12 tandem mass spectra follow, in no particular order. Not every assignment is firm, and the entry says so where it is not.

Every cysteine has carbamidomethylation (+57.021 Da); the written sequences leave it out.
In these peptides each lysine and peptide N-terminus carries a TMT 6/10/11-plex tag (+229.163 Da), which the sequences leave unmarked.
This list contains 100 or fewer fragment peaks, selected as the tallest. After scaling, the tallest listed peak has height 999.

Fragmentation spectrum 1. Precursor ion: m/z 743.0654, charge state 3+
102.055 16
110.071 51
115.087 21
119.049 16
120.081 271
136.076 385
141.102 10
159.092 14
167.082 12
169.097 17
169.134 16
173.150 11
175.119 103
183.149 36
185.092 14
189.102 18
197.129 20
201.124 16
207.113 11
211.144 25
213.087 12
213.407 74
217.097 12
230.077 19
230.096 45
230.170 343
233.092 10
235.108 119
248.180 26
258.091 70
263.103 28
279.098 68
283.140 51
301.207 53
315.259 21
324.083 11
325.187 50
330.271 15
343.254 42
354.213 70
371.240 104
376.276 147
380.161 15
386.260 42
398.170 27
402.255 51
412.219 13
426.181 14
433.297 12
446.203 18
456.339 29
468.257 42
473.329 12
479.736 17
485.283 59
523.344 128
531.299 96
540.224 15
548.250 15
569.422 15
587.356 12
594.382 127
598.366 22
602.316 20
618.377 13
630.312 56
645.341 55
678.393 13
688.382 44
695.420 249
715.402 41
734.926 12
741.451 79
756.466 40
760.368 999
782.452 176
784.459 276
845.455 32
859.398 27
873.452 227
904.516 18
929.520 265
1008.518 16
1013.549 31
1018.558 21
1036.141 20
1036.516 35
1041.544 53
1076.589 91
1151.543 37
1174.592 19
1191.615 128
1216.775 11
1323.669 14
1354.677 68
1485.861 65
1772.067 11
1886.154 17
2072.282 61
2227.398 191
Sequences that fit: no peptide assigned

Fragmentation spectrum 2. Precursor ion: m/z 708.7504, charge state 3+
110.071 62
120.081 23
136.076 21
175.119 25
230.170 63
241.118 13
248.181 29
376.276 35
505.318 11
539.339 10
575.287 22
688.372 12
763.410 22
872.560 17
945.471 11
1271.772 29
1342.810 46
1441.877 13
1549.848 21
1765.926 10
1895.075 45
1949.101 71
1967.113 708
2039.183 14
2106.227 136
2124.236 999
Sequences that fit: no peptide assigned

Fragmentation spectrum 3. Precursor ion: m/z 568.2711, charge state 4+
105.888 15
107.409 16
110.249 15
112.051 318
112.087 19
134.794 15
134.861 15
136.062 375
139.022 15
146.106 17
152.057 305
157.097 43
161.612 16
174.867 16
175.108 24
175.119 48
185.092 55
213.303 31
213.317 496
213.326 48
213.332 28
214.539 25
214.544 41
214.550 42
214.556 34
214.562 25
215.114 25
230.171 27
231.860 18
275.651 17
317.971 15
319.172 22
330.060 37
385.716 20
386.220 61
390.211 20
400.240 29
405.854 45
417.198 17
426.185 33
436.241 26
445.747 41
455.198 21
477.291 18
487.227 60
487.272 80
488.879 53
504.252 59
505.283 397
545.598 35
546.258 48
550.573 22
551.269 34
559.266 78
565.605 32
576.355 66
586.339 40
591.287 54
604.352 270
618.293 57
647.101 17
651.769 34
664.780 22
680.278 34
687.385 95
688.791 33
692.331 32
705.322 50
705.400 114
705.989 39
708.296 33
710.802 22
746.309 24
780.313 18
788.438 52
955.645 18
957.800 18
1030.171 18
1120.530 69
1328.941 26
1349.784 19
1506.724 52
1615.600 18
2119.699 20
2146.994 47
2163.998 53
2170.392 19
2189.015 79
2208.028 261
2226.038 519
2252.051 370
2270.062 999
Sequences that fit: unidentified

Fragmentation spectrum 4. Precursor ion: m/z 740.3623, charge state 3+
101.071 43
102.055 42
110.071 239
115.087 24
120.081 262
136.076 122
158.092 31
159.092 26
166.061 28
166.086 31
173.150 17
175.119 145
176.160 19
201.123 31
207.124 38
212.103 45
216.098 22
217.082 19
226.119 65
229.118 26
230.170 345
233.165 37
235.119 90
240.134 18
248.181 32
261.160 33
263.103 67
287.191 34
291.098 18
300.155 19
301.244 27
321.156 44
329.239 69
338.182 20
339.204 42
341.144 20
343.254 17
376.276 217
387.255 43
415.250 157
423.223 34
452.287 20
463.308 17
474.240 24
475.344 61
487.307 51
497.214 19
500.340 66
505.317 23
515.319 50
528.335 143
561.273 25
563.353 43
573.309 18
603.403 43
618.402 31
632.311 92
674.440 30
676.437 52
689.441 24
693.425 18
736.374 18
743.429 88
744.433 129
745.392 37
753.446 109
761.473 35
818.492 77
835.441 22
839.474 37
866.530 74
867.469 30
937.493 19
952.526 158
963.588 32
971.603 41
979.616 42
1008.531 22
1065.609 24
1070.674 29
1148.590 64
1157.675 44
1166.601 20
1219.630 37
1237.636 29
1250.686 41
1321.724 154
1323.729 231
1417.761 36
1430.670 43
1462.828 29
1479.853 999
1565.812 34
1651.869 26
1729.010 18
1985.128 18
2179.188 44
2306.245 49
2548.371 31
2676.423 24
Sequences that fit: no reliable match

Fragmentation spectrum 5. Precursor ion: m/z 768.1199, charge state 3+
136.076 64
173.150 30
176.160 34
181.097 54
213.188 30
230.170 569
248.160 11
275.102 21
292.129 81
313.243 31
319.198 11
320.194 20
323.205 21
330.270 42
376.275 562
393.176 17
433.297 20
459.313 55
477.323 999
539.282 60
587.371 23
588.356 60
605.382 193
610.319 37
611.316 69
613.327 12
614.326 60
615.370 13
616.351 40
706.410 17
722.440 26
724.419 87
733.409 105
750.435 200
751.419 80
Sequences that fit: unidentified

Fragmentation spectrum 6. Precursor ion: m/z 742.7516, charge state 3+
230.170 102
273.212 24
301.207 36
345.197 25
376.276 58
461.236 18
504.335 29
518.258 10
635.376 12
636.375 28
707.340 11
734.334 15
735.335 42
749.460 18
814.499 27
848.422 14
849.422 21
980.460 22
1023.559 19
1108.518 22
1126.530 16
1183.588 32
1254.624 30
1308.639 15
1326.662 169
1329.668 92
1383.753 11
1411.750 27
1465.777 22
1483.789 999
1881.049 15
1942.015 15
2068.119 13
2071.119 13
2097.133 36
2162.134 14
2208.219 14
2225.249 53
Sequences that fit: unknown

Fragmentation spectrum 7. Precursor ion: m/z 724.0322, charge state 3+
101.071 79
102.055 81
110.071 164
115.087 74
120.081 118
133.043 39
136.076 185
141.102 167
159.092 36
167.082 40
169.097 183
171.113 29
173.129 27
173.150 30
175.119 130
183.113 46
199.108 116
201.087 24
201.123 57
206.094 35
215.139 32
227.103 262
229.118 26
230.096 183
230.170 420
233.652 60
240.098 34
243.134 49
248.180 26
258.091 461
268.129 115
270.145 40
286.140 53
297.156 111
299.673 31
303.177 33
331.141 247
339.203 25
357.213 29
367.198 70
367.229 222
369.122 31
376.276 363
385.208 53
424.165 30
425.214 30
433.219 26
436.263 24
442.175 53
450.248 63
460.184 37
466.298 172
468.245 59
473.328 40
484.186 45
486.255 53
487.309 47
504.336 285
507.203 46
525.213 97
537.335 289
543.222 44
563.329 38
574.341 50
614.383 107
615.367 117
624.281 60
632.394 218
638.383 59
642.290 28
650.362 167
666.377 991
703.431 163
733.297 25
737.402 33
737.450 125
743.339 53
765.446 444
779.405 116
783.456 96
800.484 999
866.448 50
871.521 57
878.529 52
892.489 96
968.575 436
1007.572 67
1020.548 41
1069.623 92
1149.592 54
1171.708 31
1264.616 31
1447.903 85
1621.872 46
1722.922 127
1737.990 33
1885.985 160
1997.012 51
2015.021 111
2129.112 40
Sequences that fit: no reliable match

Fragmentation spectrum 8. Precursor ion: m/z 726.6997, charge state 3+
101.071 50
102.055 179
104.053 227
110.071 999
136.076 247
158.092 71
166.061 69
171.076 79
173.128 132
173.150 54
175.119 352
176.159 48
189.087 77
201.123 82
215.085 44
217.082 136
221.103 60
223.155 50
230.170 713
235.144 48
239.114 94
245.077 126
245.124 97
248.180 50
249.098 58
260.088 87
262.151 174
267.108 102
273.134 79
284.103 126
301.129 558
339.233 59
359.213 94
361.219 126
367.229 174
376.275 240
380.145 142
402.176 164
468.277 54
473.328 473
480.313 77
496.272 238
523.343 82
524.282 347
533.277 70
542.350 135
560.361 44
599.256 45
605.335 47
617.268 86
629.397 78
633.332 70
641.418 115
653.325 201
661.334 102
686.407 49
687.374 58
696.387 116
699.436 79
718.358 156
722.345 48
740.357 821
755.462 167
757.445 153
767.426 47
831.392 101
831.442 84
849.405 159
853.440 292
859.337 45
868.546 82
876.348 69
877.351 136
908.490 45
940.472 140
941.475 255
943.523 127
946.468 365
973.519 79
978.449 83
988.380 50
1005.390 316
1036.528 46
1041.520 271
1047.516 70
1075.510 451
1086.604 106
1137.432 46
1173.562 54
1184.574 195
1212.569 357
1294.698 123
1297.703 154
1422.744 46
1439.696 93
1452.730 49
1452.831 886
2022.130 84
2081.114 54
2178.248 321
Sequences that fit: no peptide assigned

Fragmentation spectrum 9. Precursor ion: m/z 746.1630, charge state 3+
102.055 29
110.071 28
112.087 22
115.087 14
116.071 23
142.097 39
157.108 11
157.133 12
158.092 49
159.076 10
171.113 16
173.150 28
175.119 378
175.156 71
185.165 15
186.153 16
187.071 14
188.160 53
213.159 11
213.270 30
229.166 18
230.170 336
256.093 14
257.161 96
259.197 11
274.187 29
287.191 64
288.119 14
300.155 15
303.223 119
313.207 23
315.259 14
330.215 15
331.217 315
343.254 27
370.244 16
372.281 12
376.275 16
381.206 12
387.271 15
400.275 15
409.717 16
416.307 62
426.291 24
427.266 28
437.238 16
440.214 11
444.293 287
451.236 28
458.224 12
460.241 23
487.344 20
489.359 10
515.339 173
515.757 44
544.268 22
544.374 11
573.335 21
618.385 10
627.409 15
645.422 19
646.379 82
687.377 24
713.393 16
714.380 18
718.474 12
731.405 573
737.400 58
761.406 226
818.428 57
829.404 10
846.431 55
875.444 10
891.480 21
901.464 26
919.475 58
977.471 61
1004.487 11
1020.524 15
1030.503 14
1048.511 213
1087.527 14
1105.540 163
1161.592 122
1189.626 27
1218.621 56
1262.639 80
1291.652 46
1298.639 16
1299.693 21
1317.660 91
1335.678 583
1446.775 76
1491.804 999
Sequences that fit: none found

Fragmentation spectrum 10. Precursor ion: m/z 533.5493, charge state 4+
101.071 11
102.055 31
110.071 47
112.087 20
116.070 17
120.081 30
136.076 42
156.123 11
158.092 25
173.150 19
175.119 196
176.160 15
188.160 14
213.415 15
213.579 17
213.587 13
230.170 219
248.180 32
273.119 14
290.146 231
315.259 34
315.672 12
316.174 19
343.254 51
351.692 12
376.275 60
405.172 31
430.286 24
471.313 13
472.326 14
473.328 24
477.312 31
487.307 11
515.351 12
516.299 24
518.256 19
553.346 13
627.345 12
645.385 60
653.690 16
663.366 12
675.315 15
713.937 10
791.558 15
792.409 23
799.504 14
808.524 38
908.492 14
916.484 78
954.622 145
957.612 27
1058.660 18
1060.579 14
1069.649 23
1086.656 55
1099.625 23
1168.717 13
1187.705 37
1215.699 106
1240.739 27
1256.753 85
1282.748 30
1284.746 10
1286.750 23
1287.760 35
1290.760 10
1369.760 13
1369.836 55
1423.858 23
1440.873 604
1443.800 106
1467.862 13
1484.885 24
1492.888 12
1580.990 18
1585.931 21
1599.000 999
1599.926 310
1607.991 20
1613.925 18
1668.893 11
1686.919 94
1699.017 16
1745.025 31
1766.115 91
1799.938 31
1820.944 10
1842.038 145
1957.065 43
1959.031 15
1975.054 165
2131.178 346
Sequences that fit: not identified

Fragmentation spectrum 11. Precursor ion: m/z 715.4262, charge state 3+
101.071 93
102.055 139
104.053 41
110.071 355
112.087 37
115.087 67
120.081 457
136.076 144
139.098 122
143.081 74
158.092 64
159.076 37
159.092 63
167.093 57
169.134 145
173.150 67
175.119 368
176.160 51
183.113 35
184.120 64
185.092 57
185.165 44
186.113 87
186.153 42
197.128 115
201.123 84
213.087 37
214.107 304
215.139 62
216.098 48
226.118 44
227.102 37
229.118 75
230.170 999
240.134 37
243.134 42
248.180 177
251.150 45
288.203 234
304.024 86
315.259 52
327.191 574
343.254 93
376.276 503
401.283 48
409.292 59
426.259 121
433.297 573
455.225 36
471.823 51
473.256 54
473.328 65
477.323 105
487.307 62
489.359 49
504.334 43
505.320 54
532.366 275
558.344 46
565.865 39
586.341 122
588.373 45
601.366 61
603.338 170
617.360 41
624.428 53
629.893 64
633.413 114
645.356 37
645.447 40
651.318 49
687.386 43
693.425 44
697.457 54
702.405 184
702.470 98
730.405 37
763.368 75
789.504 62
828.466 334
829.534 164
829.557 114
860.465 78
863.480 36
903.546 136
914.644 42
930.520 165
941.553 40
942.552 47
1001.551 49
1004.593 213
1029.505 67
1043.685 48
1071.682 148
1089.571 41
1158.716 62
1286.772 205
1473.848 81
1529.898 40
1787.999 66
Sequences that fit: unidentified

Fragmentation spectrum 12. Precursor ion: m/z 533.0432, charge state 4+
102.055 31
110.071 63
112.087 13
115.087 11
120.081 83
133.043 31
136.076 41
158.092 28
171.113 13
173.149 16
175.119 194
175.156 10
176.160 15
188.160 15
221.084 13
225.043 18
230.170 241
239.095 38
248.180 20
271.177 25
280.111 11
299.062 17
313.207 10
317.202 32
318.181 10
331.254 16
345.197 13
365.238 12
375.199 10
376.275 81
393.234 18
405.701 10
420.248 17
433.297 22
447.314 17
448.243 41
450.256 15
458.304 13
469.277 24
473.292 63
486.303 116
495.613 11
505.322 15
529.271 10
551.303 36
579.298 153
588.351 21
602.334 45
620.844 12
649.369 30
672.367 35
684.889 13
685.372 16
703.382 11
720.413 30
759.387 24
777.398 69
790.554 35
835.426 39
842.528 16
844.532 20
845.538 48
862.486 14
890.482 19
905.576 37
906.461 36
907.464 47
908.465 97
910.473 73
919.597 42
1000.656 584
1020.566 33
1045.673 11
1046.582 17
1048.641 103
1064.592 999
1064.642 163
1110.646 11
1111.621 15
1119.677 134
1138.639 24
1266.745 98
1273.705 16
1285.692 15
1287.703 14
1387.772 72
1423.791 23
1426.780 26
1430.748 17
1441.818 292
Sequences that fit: no peptide assigned

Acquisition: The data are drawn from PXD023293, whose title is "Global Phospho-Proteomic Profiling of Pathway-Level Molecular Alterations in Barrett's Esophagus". The sample was taken from Homo sapiens. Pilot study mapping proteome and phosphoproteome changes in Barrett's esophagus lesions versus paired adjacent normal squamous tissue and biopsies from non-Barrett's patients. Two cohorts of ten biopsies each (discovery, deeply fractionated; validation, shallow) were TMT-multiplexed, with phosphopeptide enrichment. Proteolysis: trypsin. Data were collected on Q Exactive HF-X. Peaks come from MaxQuant's processed lists, in which most multiply charged fragments are given as 1+.